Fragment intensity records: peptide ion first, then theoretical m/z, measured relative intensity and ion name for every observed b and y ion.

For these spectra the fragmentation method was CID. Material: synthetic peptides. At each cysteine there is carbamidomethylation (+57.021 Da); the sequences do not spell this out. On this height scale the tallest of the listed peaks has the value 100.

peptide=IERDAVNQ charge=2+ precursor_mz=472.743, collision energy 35
147.076,19 = y1
243.134,12 = b2
261.119,54 = y2
360.188,7 = y3
399.235,13 = b3
399.709,14 = b7²⁺
416.201,1 = y7²⁺
431.225,6 = y4
514.262,3 = b4
546.252,2 = y5
585.299,10 = b5
684.367,100 = b6
702.353,10 = y6
798.410,73 = b7
831.396,2 = y7

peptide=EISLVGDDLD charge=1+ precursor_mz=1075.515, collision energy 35
443.250,2 = b4
534.204,9 = y5
542.318,34 = b5
599.340,4 = b6
633.273,46 = y6
714.367,14 = b7
746.357,25 = y7
829.394,47 = b8
833.389,48 = y8
942.478,100 = b9
946.473,4 = y9

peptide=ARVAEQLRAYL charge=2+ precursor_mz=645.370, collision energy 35
228.146,12 = b2
295.165,12 = y2
327.214,4 = b3
398.251,17 = b4
462.772,100 = b8²⁺
498.291,25 = b9²⁺
522.303,21 = y4
527.294,62 = b5
579.823,88 = b10²⁺
609.851,8 = y10²⁺
635.388,12 = y5
655.352,25 = b6
763.446,67 = y6
768.436,25 = b7
892.489,21 = y7
963.526,38 = y8
1062.594,54 = y9

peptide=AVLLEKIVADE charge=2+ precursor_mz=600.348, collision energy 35
263.087,24 = y2
284.197,12 = b3
327.713,2 = b6²⁺
334.124,35 = y3
384.255,2 = b7²⁺
397.281,10 = b4
433.193,20 = y4
433.789,4 = b8²⁺
469.308,72 = b9²⁺
515.295,31 = y9²⁺
526.324,41 = b5
546.277,9 = y5
564.829,5 = y10²⁺
654.419,7 = b6
674.372,12 = y6
767.503,25 = b7
803.415,34 = y7
866.571,100 = b8
916.499,22 = y8
937.608,47 = b9
1029.583,20 = y9
1052.635,14 = b10

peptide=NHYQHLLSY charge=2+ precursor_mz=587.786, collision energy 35
182.081,8 = y1
252.109,12 = b2
269.113,33 = y2
340.649,10 = b5²⁺
382.197,8 = y3
397.191,42 = b6²⁺
415.172,6 = b3
453.733,53 = b7²⁺
462.235,2 = y7²⁺
495.281,4 = y4
497.249,100 = b8²⁺
530.764,7 = y8²⁺
543.231,12 = b4
632.340,5 = y5
680.290,16 = b5
760.399,6 = y6
793.374,31 = b6
906.458,45 = b7
923.462,18 = y7
993.490,3 = b8

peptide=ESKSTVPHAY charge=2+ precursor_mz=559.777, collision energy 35
182.081,4 = y1
253.118,9 = y2
345.177,2 = b3
390.177,6 = y3
432.209,3 = b4
433.722,20 = b8²⁺
451.740,25 = y8²⁺
469.241,45 = b9²⁺
487.230,100 = y4
495.256,40 = y9²⁺
533.257,6 = b5
586.298,10 = y5
632.325,28 = b6
687.346,9 = y6
729.378,2 = b7
774.378,25 = y7
866.437,6 = b8
902.473,2 = y8
937.474,1 = b9

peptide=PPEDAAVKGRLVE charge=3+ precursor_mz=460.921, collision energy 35
324.155,1 = b3
351.219,5 = y6²⁺
400.753,4 = y7²⁺
439.182,13 = b4
471.790,14 = y9²⁺
510.219,2 = b5
511.275,2 = b10²⁺
529.304,2 = y10²⁺
567.817,1 = b11²⁺
573.336,20 = y5
581.257,9 = b6
593.825,4 = y11²⁺
617.351,9 = b12²⁺
642.351,100 = y12²⁺
680.325,7 = b7
701.430,9 = y6
800.499,2 = y7

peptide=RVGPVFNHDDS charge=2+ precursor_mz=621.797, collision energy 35
256.177,1 = b2
313.198,3 = b3
367.641,2 = y6²⁺
410.251,2 = b4
454.248,22 = b8²⁺
473.163,13 = y4
494.212,3 = y9²⁺
509.319,18 = b5
511.762,100 = b9²⁺
543.746,2 = y10²⁺
569.275,77 = b10²⁺
587.206,13 = y5
656.388,22 = b6
734.274,10 = y6
770.431,25 = b7
907.490,8 = b8
930.395,2 = y8
987.417,3 = y9

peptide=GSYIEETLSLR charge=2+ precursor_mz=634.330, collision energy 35
288.203,15 = y2
308.124,16 = b3
375.235,80 = y3
421.208,19 = b4
480.772,4 = y8²⁺
488.319,30 = y4
550.251,17 = b5
562.303,34 = y9²⁺
589.367,31 = y5
605.819,1 = y10²⁺
679.293,12 = b6
718.409,47 = y6
780.341,15 = b7
847.452,100 = y7
893.425,34 = b8
960.536,27 = y8
980.457,11 = b9
1093.541,3 = b10
1123.599,2 = y9